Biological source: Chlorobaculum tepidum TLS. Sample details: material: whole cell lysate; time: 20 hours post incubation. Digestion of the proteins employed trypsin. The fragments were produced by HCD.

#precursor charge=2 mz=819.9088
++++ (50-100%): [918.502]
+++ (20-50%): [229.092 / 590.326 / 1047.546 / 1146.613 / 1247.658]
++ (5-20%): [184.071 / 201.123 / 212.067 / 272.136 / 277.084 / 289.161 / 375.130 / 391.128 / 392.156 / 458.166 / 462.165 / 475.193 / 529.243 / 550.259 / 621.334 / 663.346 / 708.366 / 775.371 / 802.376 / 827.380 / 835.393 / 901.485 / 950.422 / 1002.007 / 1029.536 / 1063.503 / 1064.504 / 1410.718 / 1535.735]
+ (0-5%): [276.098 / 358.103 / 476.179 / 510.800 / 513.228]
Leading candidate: NNYTVEPLSPVSYR, probability 99%
Elemental formula: C73H111N19O24 | Precursor mass error: -1.2 ppm | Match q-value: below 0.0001 | Protein match: TOD1/MUCI70 glycosyltransferase-like domain-containing protein (CT0212, Q8KFV8) | Location: 201-214 | Taxon: Chlorobaculum tepidum | Order not shown by the fragments: P7-L8, P10-R14
Labelled peaks: {"201.123": "internal-TV", "212.067": "b2-NH3", "229.092": "b2", "375.130": "b3-NH3", "392.156": "b3", "475.193": "b4-H2O", "476.179": "b4-NH3", "621.334": "y5", "708.366": "y6", "918.502": "y8", "1029.536": "y9-H2O", "1047.546": "y9", "1146.613": "y10", "1247.658": "y11", "1410.718": "y12"}